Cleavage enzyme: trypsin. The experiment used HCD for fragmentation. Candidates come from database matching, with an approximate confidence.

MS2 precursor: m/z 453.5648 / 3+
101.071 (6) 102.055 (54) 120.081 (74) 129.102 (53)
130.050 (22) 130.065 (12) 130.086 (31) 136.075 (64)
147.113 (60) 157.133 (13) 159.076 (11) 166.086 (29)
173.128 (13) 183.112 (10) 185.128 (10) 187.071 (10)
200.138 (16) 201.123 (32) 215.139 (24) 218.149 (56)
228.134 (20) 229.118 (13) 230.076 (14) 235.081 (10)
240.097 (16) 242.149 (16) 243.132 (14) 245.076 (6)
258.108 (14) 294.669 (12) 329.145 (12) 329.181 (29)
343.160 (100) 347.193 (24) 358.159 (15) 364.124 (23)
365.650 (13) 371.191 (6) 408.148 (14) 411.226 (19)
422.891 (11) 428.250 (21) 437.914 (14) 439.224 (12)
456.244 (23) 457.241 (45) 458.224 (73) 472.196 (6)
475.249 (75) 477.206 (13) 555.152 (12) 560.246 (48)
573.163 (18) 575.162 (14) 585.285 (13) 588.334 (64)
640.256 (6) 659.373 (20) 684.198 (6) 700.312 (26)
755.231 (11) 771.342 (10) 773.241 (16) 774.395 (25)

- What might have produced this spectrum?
  LNDLEDALQQ(+0.98)AK, very likely, 95%

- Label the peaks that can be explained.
  101.071 imm. Q, 102.055 imm. E, 129.102 y1-18, 130.086 y1-17, 147.113 y1, 157.133 int. AL-28, 159.076 int. DA-28, 185.128 int. AL, 187.071 int. DA, 200.138 a2, 201.123 y2-17, 215.139 int. LE-28, 218.149 y2, 228.134 b2, 229.118 int. DL, 230.076 int. ND, 242.149 int. LQ, 243.132 int. LE, 245.076 int. ED, 258.108 int. QQ(+0.98), 294.669 y5(2+), 329.145 int. QQ(+0.98)A, 329.181 y3-18, 343.160 b3, 347.193 y3, 358.159 int. DLE, 371.191 int. LQQ(+0.98), 428.250 a4, 456.244 b4, 457.241 y4-18, 458.224 y4-17, 475.249 y4, 585.285 b5, 588.334 y5, 659.373 y6, 700.312 b6, 771.342 b7, 774.395 y7

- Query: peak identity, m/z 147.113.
  The peak at m/z 147.113 belongs to y1, i.e. the last residue (K), charge 1+.

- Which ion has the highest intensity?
  At m/z 343.160: b3, corresponding to the first 3 residues (LND), charge 1+.

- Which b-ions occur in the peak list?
  b2, b3, b4, b5, b6 and b7.

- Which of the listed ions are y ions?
  y1, y2, y3, y4, y5, y6 and y7.